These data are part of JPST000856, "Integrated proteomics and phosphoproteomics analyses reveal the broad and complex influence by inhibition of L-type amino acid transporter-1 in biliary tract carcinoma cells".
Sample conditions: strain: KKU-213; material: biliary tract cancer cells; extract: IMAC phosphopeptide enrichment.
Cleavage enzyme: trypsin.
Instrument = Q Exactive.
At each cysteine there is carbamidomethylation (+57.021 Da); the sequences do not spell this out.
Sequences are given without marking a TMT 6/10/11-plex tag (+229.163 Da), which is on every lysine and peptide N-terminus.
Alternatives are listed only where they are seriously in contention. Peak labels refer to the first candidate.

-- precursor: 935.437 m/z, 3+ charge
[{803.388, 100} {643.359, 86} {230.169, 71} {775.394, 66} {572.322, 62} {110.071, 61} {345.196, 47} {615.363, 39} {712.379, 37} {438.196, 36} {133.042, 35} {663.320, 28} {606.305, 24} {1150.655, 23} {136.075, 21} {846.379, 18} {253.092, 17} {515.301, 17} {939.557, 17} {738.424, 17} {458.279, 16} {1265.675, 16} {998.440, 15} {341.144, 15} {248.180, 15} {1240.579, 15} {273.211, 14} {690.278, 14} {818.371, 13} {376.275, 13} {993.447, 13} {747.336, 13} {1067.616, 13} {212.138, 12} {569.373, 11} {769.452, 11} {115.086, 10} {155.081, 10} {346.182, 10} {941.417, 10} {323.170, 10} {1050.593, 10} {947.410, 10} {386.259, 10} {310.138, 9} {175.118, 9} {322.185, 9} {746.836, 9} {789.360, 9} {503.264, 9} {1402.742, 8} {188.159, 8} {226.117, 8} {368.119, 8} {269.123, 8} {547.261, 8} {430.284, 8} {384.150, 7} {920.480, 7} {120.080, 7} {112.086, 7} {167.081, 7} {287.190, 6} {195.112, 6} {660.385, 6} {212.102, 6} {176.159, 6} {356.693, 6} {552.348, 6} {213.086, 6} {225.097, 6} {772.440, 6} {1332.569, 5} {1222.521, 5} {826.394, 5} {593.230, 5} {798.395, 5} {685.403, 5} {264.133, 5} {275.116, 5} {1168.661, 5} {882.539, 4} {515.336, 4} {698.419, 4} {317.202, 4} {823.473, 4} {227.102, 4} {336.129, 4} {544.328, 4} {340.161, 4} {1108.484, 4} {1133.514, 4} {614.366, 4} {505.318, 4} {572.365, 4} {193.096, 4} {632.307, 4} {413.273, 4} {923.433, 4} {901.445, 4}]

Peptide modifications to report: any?
Yes. To report: oxidation on M13 and phosphorylation on S21.

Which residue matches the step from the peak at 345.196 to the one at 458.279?
Observed difference: 113.083. Matching residue: leucine or isoleucine (L/I). Residue mass: 113.084.

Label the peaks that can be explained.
{"b1": 345.196, "b2": 458.279, "b3": 515.301, "b4": 572.322, "b5": 643.359, "b6": 803.388, "b10": 1240.579, "b12(2+)": 746.836, "y4-H3PO4": 413.273, "y5-H3PO4": 569.373, "y6-H3PO4": 698.419, "y7-H3PO4": 769.452, "y8-H3PO4": 882.539, "y9-H3PO4": 939.557, "y10-H3PO4": 1067.616, "y19-NH3(2+)": 1108.484, "a1": 317.202, "a2": 430.284, "a4": 544.328, "a5": 615.363, "a6": 775.394, "internal PPQ": 323.170, "internal PQD": 341.144, "internal DHD": 368.119, "internal PPQD": 438.196, "internal PQDHD": 593.230, "internal PPQDHD": 690.278, "imm(H)": 110.071, "imm(R-NH3)": 112.086, "imm(C(cam))": 133.042, "tag ion": 230.169, "b12(2+) iso1": 747.336}

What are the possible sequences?
- DLGGACPPQDHDM(ox)QGLAERIS(ph)VL (confident, 99%)

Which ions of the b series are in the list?
b1, b2, b3, b4, b5, b6, b10 and b12.

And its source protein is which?
Serine/threonine-protein kinase D2 (PRKD2, Q9BZL6), residues 856 to 878.